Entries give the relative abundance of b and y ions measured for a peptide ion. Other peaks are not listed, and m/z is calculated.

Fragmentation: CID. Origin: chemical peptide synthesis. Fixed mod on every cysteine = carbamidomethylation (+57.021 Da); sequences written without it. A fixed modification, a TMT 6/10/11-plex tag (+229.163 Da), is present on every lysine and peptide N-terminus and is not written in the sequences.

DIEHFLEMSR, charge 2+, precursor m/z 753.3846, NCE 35
318.163 8 y5 2+
345.197 41 b1
391.697 5 y6 2+
393.191 26 y3
436.229 28 b5 2+
458.281 21 b2
460.226 5 y7 2+
492.771 15 b6 2+
522.234 18 y4
524.748 8 y8 2+
557.293 62 b7 2+
581.290 5 y9 2+
587.324 100 b3
622.813 13 b8 2+
635.318 21 y5
666.329 15 b9 2+
724.383 82 b4
782.387 31 y6
871.451 38 b5
919.445 67 y7
984.535 28 b6
1048.488 36 y8
1113.578 36 b7
1161.572 44 y9
1244.618 8 b8
1331.650 21 b9

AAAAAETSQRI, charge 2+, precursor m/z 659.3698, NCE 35
288.203 2 y2
301.207 32 b1
302.674 5 y5 2+
372.244 37 b2
402.714 1 y7 2+
416.262 5 y3
438.233 2 y8 2+
443.282 47 b3
473.751 2 y9 2+
503.294 6 y4
514.319 50 b4
585.356 54 b5
593.823 55 b10 2+
604.341 93 y5
714.398 100 b6
733.384 13 y6
804.421 27 y7
815.446 35 b7
875.458 31 y8
902.478 10 b8
946.495 35 y9
1017.532 46 y10
1030.537 11 b9

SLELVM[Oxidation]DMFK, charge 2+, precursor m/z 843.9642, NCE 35
376.276 14 y1
523.344 14 y2
559.329 43 b3
654.385 100 y3
672.413 29 b4
769.412 14 y4
771.481 43 b5
916.447 14 y5
1015.515 14 y6
1033.544 43 b7
1128.599 14 y7